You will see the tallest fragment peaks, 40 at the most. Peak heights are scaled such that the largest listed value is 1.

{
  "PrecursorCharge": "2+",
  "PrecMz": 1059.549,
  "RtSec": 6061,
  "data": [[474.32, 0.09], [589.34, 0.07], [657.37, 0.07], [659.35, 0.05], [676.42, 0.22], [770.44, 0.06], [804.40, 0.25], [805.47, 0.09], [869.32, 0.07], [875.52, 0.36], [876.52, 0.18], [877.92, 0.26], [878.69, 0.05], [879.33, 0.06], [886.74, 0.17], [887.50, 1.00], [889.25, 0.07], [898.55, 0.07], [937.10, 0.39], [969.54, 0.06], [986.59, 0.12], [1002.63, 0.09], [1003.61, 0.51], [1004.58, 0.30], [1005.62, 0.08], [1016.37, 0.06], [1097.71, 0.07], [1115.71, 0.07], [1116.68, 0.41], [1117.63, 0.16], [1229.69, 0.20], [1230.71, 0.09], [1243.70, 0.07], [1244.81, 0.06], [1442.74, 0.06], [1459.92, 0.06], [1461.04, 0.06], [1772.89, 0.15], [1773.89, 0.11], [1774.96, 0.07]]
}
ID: VFVPTDTELLQAQSDLWR 0.99
Mods: none
Formula: C96H148N24O30
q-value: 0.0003
Measured neutral mass: 2117.083 Da
Order not fixed by the main ion series: V1-V3, P4-D6, T7-E8, L16-R18
Peak annotations: 474.32 [y3], 589.34 [y4], 676.42 [y5], 804.40 [y6], 805.47 [y6 13C], 875.52 [y7], 876.52 [y7 13C], 877.92 [y15-H2O++], 986.59 [y8-NH3], 1002.63 [b9], 1003.61 [y8], 1004.58 [y8 13C], 1097.71 [b10-H2O], 1115.71 [b10], 1116.68 [y9], 1117.63 [y9 13C], 1229.69 [y10], 1230.71 [y10 13C], 1243.70 [b11], 1244.81 [b11 13C], 1459.92 [y12], 1461.04 [y12 13C], 1772.89 [y15], 1773.89 [y15 13C]

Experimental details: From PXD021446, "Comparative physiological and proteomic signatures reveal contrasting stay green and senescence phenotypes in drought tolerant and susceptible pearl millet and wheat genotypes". The study's record names Triticum aestivum and [Pennisetum] glaucum subsp. monodii. Sample details: extract: total protein, SDS-PAGE pre-fractionated, in-gel tryptic digest. Protease used: trypsin. Spectra from LTQ Orbitrap Elite, fragmentation method CID. The fragment scans are low resolution (about ±0.5 m/z).